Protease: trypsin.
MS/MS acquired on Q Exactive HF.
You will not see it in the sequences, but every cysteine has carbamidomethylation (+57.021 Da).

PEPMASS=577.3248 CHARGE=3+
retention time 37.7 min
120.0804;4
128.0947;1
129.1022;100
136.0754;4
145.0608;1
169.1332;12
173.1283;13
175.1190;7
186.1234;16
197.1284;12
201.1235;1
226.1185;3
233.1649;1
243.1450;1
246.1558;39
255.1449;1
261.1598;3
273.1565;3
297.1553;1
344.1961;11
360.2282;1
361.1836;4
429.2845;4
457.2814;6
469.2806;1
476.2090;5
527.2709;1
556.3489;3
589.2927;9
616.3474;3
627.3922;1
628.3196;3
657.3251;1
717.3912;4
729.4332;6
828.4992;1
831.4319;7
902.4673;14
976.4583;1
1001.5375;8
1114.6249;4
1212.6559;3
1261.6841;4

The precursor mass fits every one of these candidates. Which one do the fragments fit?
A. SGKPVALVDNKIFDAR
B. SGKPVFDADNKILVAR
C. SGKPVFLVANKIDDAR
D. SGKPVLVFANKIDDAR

C, peptide SGKPVFLVANKIDDAR. In terms of matched b and y ions, the counts are 7 for A, 8 for B, 17 for C and 13 for D.

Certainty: 0.99
Matched peaks:
175.1190: y_1
246.1558: y_2
361.1836: y_3
476.2090: y_4
589.2927: y_5
717.3912: y_6
831.4319: y_7
902.4673: y_8
1001.5375: y_9
1114.6249: y_10
1261.6841: y_11
145.0608: b_2
273.1565: b_3
469.2806: b_5
616.3474: b_6
729.4332: b_7
828.4992: b_8
255.1449: b_3-H2O
344.1961: internal-PVF
360.2282: internal-VFL
457.2814: internal-PVFL
556.3489: internal-PVFLV
120.0804: Imm-F